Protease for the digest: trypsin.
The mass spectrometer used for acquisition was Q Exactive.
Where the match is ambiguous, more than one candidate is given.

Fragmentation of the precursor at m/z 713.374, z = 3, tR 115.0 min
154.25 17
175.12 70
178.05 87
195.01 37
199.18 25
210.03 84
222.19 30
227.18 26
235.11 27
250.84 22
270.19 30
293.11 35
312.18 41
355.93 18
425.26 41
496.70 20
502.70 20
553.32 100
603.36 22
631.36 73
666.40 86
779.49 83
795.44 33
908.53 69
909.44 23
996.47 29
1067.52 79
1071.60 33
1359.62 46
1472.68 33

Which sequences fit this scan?
RIPTYYN[+0.9840]SAYELIQLHR
Match confidence: 0.95

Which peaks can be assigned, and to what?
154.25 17 ?
175.12 70 y1
178.05 87 ?
195.01 37 ?
199.18 25 internal-LI-CO
210.03 84 ?
222.19 30 ?
227.18 26 internal-LI
235.11 27 internal-AY
250.84 22 ?
270.19 30 b2
293.11 35 internal-YE
312.18 41 y2
355.93 18 ?
425.26 41 y3
496.70 20 ?
502.70 20 ?
553.32 100 y4
603.36 22 a5
631.36 73 b5
666.40 86 y5
779.49 83 y6
795.44 33 ?
908.53 69 y7
909.44 23 b7
996.47 29 b8
1067.52 79 b9
1071.60 33 y8
1359.62 46 b11
1472.68 33 b12

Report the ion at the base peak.
m/z 553.32 is identified as y4, representing the last 4 residues (QLHR), charge 1+.

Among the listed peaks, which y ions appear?
y1, y2, y3, y4, y5, y6, y7 and y8.

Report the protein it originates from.
Uncharacterized protein (LtaPh_2702300, A0A640KIW7, Leishmania tarentolae), residues 22 to 38.

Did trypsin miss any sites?
Yes, 1: after R1.